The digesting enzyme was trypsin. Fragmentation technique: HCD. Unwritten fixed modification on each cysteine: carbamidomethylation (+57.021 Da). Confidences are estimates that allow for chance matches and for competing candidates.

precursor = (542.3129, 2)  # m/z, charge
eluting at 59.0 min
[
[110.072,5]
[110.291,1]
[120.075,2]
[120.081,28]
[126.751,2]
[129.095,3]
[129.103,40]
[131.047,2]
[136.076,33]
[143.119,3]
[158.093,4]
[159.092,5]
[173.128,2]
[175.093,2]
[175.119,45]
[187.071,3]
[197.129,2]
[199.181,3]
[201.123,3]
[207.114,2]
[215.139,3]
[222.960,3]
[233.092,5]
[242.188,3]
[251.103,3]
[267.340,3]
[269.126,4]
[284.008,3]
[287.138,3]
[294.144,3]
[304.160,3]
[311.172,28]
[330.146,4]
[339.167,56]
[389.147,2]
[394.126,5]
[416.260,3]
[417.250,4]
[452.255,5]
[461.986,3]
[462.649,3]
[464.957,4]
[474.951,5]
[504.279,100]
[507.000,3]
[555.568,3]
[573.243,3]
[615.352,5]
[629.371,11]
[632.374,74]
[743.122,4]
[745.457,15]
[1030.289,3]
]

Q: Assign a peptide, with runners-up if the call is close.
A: [-17.0265]-QNLLKSLER
Confidence: confident

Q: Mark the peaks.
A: y4 (504.279), y5 (632.374), b3 (339.167), y1 (175.119), a3 (311.172), y6 (745.457), y5-NH3 (615.352), b4 (452.255), y1-NH3 (158.093), y3 (417.250), SL internal (201.123), LK internal (242.188), y2-NH3 (287.138), y2 (304.160), SL-CO internal (173.128)

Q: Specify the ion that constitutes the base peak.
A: The ion at m/z 504.279 is y4, corresponding to the last 4 residues (SLER), charge 1+.